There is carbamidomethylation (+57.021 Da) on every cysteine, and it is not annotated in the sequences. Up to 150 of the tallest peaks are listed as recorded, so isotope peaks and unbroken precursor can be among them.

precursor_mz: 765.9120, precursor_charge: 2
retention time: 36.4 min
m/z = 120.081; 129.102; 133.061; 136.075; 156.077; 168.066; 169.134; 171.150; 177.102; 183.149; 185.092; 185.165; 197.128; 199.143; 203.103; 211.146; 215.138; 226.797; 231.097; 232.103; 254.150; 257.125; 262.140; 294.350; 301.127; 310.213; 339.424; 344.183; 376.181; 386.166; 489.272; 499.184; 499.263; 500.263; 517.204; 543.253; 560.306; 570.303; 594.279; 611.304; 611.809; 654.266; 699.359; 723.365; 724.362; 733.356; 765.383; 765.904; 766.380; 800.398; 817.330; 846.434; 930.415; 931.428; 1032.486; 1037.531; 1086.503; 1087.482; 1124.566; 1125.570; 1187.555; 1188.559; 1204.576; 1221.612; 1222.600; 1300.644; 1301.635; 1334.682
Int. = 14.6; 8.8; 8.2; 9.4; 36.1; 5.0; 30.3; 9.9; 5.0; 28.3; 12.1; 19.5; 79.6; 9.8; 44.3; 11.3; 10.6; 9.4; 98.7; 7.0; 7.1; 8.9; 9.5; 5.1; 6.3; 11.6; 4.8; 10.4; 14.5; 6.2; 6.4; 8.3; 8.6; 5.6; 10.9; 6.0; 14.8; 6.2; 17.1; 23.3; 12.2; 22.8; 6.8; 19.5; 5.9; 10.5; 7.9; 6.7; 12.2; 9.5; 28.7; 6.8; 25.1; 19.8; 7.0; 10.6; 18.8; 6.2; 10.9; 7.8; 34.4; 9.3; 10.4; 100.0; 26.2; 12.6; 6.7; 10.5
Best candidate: VPIPSSNIYAINDK
Reliability: confident
PTMs: none | Molecular formula: C69H111N17O22 | Monoisotopic mass: 1529.8090 Da | Precursor mass error: +0.3 ppm | Bond coverage: 9 of 13 | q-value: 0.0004 | Precursor neutral mass: 1529.809 Da | Residues whose order the peaks leave open: V1-P2, S6-I8, D13-K14
Peak annotations:
| m/z | ion |
|---|---|
| 129.102 | y1-18 |
| 136.075 | immonium Y |
| 169.134 | a2 |
| 197.128 | b2 |
| 262.140 | y2 |
| 310.213 | b3 |
| 376.181 | y3 |
| 386.166 | int PSSN |
| 489.272 | y4 |
| 560.306 | y5 |
| 611.304 | y11(2+) |
| 611.809 | y11(2+) M+1 |
| 723.365 | y6 |
| 724.362 | y6 M+1 |
| 1037.531 | y9 |
| 1124.566 | y10 |
| 1125.570 | y10 M+1 |
| 1204.576 | y11-17 |
| 1221.612 | y11 |
| 1334.682 | y12 |

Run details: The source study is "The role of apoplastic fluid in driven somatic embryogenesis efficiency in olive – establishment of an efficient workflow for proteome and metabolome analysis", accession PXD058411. Origin (species): Olea europaea subsp. europaea. Sample conditions: strain: cultivar Galega vulgar, embryogenic line; material: conditioned culture medium (secretome). Proteins were digested with trypsin. The instrument was Orbitrap Exploris 240.